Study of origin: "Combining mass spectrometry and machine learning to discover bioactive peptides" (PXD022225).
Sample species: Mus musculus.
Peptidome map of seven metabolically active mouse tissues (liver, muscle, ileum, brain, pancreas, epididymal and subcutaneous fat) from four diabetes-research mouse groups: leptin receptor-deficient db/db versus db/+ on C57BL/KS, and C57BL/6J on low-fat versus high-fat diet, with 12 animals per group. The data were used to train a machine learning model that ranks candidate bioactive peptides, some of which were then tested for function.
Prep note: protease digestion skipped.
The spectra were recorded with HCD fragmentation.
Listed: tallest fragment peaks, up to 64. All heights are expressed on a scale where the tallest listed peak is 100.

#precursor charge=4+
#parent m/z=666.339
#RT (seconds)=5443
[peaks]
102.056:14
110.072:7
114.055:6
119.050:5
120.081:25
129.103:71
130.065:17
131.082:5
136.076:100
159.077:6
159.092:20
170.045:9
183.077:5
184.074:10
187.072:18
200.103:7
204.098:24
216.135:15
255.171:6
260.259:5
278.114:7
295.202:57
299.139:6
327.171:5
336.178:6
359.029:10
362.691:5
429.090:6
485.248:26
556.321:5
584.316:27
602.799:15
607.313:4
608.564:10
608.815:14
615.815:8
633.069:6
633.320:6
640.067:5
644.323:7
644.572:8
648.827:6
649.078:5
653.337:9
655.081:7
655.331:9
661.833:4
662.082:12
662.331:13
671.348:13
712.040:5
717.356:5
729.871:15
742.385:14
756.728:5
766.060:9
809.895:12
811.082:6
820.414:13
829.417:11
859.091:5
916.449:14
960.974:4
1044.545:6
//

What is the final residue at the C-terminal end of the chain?
Alanine, A.

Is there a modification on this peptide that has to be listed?
Yes, the peptide bears acetylation on the N-terminus.

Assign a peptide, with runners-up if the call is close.
- [+42.0106]-AGRSAVSASSKWLDGFRKWYYNA (prob. 99%)

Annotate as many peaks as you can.
y2 (204.098); y9++ (602.799); y12++ (809.895); y15++ (960.974); b1 (114.055); b5 (485.248); b6 (584.316); b7 (671.348); b7++ (336.178); b8 (742.385); b9 (829.417); b10 (916.449); b11 (1044.545); b12++ (615.815); b14++ (729.871); b20+++ (766.060); b21+++ (820.414); y2-NH3 (187.072); b7-H2O (653.337); b8-H2O++ (362.691); a6 (556.321); precursor-H2O++++ (661.833); precursor-NH3++++ (662.082); internal-SA-CO (131.082); internal-SA (159.077); internal-SK (216.135); internal-YN (278.114); immonium F (120.081); immonium Y (136.076); immonium W (159.092); precursor-NH3++++ isotope (662.331)

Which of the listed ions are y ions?
y2, y9, y12 and y15.

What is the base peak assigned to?
The peak at m/z 136.076 is the ion immonium Y, which here means the immonium ion of tyrosine.